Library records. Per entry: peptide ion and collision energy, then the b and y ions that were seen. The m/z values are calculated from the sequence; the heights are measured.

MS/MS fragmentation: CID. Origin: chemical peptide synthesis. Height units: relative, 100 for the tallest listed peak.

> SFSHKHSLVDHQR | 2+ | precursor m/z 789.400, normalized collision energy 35
235.108 3 b2
303.178 6 y2
322.140 4 b3
384.212 2 y6^2
440.236 100 y3
459.199 17 b4
496.257 2 y8^2
555.263 13 y4
569.786 1 b10^2
587.294 49 b5
628.834 6 y10^2
654.332 8 y5
672.350 9 y11^2
702.344 2 b12^2
745.884 17 y12^2
767.416 18 y6
811.385 8 b7
854.448 59 y7
924.469 5 b8
991.507 90 y8
1023.537 21 b9
1119.602 15 y9
1138.564 68 b10
1275.623 3 b11
1403.682 2 b12

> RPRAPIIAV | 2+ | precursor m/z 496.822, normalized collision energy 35
189.123 12 y2
254.161 24 b2
289.680 3 b5^2
302.207 9 y3
346.222 35 b6^2
402.764 100 b7^2
410.262 12 b3
418.771 3 y8^2
438.282 91 b8^2
481.299 21 b4
512.344 9 y5
578.352 3 b5
583.381 9 y6
691.436 9 b6
739.482 24 y7
804.520 12 b7
836.535 47 y8

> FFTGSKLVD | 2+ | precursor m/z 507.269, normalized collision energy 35
233.113 6 y2
295.144 40 b2
360.200 2 y7^2
391.216 2 b7^2
396.192 13 b3
433.735 2 y8^2
440.750 27 b8^2
453.213 2 b4
474.292 3 y4
540.245 1 b5
561.324 3 y5
618.346 21 y6
668.340 2 b6
719.393 100 y7
781.424 12 b7
866.462 2 y8
880.493 21 b8

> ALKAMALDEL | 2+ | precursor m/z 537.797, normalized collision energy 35
185.128 8 b2
261.145 7 y2
293.673 2 b6^2
313.223 6 b3
350.215 2 b7^2
376.171 36 y3
384.261 8 b4
407.728 9 b8^2
445.736 5 y8^2
472.250 74 b9^2
489.255 28 y4
502.278 13 y9^2
515.301 78 b5
560.293 33 y5
586.338 43 b6
691.333 15 y6
699.422 100 b7
762.370 21 y7
814.449 35 b8
890.465 28 y8
943.492 45 b9

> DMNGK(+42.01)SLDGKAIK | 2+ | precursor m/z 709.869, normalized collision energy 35
247.075 3 b2
260.197 9 y2
316.192 1 y6^2
331.234 16 y3
338.142 2 b6^2
361.118 3 b3
372.734 3 y7^2
416.250 2 y8^2
418.139 8 b4
459.329 4 y4
501.303 12 y9^2
516.350 42 y5
529.814 29 y10^2
544.756 9 b10^2
580.274 18 b11^2
586.835 80 y11^2
588.245 15 b5
631.377 43 y6
636.816 5 b12^2
652.356 100 y12^2
675.277 10 b6
744.461 28 y7
788.361 9 b7
831.493 71 y8
903.388 18 b8
960.409 7 b9
1001.599 15 y9
1058.620 26 y10
1088.504 6 b10
1159.541 26 b11
1172.663 10 y11
1272.625 44 b12

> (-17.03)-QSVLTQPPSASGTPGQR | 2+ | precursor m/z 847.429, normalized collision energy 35
411.224 8 b4
457.252 10 y4
512.271 19 b5
527.767 8 y11^2
558.299 2 y5
591.797 2 y12^2
615.321 2 y6
640.330 12 b6
642.321 3 y13^2
698.863 4 y14^2
702.353 5 y7
748.397 2 y15^2
773.390 3 y8
791.913 2 y16^2
957.475 1 y10
992.505 2 b10
1054.528 100 y11
1182.586 3 y12
1237.606 4 b13

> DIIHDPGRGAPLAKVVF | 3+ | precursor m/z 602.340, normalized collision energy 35
229.118 14 b2
265.155 13 y2
282.181 2 y5^2
342.202 4 b3
346.174 2 b6^2
364.223 2 y3
387.250 8 y7^2
451.279 6 y9^2
452.735 7 b8^2
479.261 19 b4
481.246 5 b9^2
492.318 5 y4
516.765 35 b10^2
529.329 1 y10^2
557.840 2 y11^2
563.355 12 y5
565.291 4 b11^2
594.288 95 b5
606.367 41 y12^2
621.833 24 b12^2
657.352 48 b13^2
663.880 26 y13^2
676.439 2 y6
691.341 2 b6
721.399 98 b14^2
732.410 100 y14^2
770.933 70 b15^2
773.492 20 y7
788.952 49 y15^2
820.468 20 b16^2
844.529 1 y8
901.551 2 y9
1032.522 10 b10
1211.726 6 y12
1313.696 1 b13

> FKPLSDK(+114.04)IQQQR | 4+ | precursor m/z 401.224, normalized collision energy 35
175.119 13 y1
187.115 2 b3^2
216.122 4 y3^2
243.657 9 b4^2
276.171 24 b2
280.151 19 y4^2
287.173 15 b5^2
303.178 45 y2
305.510 3 y6^3
310.840 12 b7^3
336.693 22 y5^2
343.853 19 y7^3
344.687 28 b6^2
348.534 38 b8^3
373.223 52 b3
391.221 56 b9^3
410.558 3 y9^3
431.236 100 y3
433.907 14 b10^3
442.909 32 y10^3
457.762 38 y6^2
465.756 31 b7^2
476.593 5 b11^3
485.607 31 y11^3
486.307 29 b4
515.275 66 y7^2
522.298 20 b8^2
558.791 32 y8^2
559.295 59 y4
573.340 7 b5
586.327 13 b9^2
615.333 2 y9^2
650.356 2 b10^2
663.860 2 y10^2
672.379 6 y5
688.366 3 b6

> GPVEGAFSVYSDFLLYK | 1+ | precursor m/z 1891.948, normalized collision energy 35
658.320 7 b7
683.413 36 y5
745.352 4 b8
798.440 13 y6
844.420 15 b9
885.472 35 y7
1007.483 11 b10
1048.535 60 y8
1094.515 2 b11
1147.603 15 y9
1209.542 51 b12
1234.635 38 y10
1356.611 20 b13
1381.704 28 y11
1452.741 17 y12
1469.695 20 b14
1509.762 100 y13
1582.779 53 b15
1638.805 60 y14
1737.873 24 y15
1745.842 66 b16
1834.926 18 y16

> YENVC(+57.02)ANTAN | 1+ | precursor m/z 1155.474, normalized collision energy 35
407.156 3 b3
506.225 8 b4
650.256 22 y6
666.255 8 b5
737.292 10 b6
749.325 6 y7
851.335 23 b7
863.368 10 y8
952.383 36 b8
1023.420 100 b9

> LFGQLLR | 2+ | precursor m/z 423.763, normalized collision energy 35
175.119 3 y1
261.160 26 b2
288.203 5 y2
318.181 2 b3
367.221 5 y6^2
401.287 7 y3
446.240 2 b4
529.346 3 y4
559.324 2 b5
586.367 100 y5
672.408 3 b6
733.436 10 y6

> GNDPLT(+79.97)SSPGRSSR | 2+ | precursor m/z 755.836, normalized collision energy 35
262.151 1 y2
349.183 2 y3
417.215 3 y8^2
562.306 2 y5
564.264 100 y10^2
581.748 4 b11^2
612.790 54 y11^2
625.264 1 b12^2
659.358 12 y6
668.780 2 b13^2
670.304 6 y12^2
678.249 2 b6
727.325 8 y13^2
746.390 21 y7
833.422 11 y8
852.313 3 b8

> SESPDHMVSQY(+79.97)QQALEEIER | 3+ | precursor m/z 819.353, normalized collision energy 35
304.162 10 y2
327.130 1 b6^2
338.169 8 y5^2
392.650 3 b7^2
394.711 4 y6^2
401.167 2 b4
417.246 13 y3
430.230 2 y7^2
442.184 5 b8^2
485.700 7 b9^2
494.259 4 y8^2
516.194 4 b5
546.288 30 y4
549.730 7 b10^2
558.288 9 y9^2
653.253 4 b6
671.245 23 b11^2
675.331 63 y5
679.803 26 y10^2
735.274 28 b12^2
743.832 39 y11^2
784.293 8 b7
787.348 80 y12^2
788.415 100 y6
799.303 80 b13^2
834.822 39 b14^2
836.883 4 y13^2
859.452 73 y7
883.361 41 b8
891.364 35 b15^2
902.403 5 y14^2
955.885 36 b16^2
970.393 26 b9
970.932 12 y15^2
987.511 36 y8
1020.406 20 b17^2
1028.446 10 y16^2
1076.972 31 y17^2
1098.452 24 b10
1115.569 9 y9
1120.488 30 y18^2
1141.470 21 b19^2
1185.009 5 y19^2
1341.482 12 b11
1358.599 5 y10
1469.540 7 b12
1668.636 1 b14
1781.720 1 b15

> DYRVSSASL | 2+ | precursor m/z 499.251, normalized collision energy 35
219.134 53 y2
279.098 4 b2
290.171 6 y3
360.206 2 y7^2
377.203 17 y4
390.188 6 b7^2
433.704 78 b8^2
435.199 26 b3
441.738 4 y8^2
464.235 17 y5
534.267 21 b4
563.304 19 y6
621.299 38 b5
708.331 20 b6
719.405 16 y7
779.368 100 b7
866.400 91 b8